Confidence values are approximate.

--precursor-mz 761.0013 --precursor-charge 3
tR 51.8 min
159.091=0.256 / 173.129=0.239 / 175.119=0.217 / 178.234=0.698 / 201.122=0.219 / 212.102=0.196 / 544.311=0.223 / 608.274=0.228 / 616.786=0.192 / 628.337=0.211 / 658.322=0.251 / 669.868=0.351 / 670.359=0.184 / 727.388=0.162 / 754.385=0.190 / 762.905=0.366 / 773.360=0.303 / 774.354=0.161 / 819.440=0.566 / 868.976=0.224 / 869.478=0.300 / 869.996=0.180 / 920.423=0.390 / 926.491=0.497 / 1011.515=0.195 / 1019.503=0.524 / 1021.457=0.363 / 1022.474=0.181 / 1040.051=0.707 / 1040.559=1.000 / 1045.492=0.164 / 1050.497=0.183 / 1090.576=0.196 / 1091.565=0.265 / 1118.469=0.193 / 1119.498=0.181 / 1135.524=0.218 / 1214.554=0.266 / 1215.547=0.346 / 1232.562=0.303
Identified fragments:
658.322: y5
773.360: y6
920.423: y7
1021.457: y8
1135.524: y9
1232.562: y10
616.786: y10^2
1118.469: y9-17
1214.554: y10-18
1215.547: y10-17
608.274: y10-17^2
159.091: imm(W)
Peptide: SGFDGPWTSNPNTFDNSYFK, probability 0.90
Modified residues: none | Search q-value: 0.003 | Neutral mass: 2279.982 Da | Order not shown by the fragments: S1-N10, N16-K20

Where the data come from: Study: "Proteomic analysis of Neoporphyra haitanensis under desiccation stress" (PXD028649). The material is from Pyropia haitanensis. Sample conditions: material: thalli; treatment: hydrated (control). The digesting enzyme was trypsin. Fragmentation was carried out by HCD, with Orbitrap Fusion Lumos as the instrument.